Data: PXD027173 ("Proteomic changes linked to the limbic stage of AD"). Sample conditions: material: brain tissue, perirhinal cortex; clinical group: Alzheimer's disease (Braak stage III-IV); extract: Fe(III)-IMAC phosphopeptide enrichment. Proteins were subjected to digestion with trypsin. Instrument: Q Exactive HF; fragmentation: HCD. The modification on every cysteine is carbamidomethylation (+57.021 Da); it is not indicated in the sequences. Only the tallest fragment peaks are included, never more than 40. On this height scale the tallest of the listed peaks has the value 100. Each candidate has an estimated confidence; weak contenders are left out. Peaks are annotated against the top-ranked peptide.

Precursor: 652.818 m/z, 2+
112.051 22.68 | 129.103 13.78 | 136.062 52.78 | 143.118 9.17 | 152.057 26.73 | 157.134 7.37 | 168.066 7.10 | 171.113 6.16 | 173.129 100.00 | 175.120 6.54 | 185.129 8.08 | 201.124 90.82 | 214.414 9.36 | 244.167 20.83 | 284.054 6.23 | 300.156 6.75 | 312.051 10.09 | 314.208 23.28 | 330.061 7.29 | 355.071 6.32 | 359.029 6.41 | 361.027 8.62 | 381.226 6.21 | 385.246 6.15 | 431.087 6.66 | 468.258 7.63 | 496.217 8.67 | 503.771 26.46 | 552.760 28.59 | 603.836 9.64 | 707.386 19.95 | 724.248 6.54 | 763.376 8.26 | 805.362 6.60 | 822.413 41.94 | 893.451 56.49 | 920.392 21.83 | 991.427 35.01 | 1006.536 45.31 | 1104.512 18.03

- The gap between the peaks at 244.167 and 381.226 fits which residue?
  The spacing of 137.059 matches histidine (H), whose residue mass is 137.059.

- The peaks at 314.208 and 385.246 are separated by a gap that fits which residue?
  Delta = 71.038; match: alanine (A) (residue mass 71.037).

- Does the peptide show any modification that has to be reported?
  Yes, it has phosphorylation on S7.

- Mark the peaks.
    129.103 y1-H2O
  157.134 internal IA-CO
  173.129 a2
  185.129 internal IA
  201.124 b2
  244.167 y2
  300.156 internal IAD
  314.208 b3
  381.226 y3
  385.246 b4
  468.258 y4
  496.217 y9 2+
  503.771 y10-H3PO4 2+
  552.760 y10 2+
  707.386 y7-H3PO4
  805.362 y7
  822.413 y8-H3PO4
  893.451 y9-H3PO4
  920.392 y8
  991.427 y9
  1006.536 y10-H3PO4
  1104.512 y10

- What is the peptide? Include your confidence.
  TVIADGS[+79.9663]LSHPK (good)

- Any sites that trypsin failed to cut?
  It has none.

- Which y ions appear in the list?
  y2, y3, y4, y7, y8, y9 and y10.